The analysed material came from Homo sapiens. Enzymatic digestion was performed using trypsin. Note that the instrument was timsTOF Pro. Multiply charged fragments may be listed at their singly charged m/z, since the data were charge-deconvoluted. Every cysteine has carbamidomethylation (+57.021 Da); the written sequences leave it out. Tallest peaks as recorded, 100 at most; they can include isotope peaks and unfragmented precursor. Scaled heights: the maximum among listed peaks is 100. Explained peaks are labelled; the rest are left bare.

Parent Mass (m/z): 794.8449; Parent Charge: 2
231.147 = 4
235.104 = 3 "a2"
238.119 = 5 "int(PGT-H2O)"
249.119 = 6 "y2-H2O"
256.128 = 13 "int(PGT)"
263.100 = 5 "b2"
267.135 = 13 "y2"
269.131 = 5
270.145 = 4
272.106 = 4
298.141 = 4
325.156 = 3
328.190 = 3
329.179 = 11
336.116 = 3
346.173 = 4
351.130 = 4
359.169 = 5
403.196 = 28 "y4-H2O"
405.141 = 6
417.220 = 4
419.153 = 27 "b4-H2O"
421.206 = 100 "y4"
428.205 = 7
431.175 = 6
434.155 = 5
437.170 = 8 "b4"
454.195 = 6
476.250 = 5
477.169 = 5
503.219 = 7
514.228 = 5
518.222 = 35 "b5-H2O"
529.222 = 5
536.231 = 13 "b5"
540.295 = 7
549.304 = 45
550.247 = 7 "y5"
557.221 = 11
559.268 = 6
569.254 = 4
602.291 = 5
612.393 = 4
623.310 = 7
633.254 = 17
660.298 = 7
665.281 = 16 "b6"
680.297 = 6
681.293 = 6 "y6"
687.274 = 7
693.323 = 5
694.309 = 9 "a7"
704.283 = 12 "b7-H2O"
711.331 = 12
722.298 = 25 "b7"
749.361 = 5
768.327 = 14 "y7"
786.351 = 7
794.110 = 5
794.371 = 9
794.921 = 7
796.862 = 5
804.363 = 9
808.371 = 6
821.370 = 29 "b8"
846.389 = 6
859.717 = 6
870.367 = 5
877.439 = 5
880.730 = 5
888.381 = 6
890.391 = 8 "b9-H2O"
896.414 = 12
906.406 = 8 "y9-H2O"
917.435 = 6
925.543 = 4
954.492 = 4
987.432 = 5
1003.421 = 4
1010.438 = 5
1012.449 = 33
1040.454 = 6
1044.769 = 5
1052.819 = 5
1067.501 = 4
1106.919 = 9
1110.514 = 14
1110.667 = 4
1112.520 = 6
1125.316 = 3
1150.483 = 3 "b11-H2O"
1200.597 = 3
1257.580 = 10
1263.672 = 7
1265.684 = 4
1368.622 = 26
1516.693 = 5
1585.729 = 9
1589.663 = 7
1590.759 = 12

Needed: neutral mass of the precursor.
Computed: 1587.675 Da. Method: (m/z − 1.00728) × 2.

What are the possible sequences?
DFSSVEGVSMEPGTF
Posterior probability: 0.99

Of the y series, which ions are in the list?
y2, y4, y5, y6 and y7.

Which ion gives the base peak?
m/z 421.206, ion y4, the last 4 residues (PGTF), charge 1+.

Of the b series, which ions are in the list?
b2, b4, b5, b6, b7 and b8.